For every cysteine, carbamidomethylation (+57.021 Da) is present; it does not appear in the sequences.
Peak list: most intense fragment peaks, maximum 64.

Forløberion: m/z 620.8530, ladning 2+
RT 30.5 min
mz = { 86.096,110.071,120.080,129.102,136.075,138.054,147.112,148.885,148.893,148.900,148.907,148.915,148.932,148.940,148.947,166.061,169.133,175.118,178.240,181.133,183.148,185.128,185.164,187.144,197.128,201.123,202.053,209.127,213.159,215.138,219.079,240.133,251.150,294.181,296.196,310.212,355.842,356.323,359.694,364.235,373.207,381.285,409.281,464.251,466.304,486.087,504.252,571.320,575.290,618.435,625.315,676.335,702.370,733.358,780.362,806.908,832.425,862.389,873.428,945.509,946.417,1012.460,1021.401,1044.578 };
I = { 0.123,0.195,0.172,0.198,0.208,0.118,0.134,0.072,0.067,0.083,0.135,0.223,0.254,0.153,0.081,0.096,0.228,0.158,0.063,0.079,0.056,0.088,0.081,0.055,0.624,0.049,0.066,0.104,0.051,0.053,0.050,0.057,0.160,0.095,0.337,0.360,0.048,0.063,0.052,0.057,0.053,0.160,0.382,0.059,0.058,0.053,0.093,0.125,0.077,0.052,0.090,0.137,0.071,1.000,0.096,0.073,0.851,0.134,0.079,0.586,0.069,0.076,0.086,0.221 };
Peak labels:
86.096,imm(L/I)
169.133,a2+
175.118,y1+
185.164,internal-VI-CO
197.128,b2+
213.159,internal-VI
296.196,b3+
310.212,internal-PVI
381.285,a4+
409.281,b4+
464.251,y11-H2O++
466.304,internal-PVIVG
504.252,y6+
571.320,y13++
575.290,y7+
676.335,y8+
733.358,y9+
832.425,y10+
945.509,y11+
1044.578,y12+
Sequence: VPVIVGTAGGSGAR - firm
PTMs: none
Molecular formula: C53H93N17O17
Error: -1.7 ppm
Matched intensity: 57%
Backbone bonds with an ion: 9 of 13

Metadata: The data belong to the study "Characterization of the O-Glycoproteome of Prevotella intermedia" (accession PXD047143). The sample derives from Prevotella intermedia ATCC 25611 = DSM 20706. Experimental condition: strain: ATCC 25611. Cleaved with trypsin. Acquisition instrument: Orbitrap Fusion Lumos.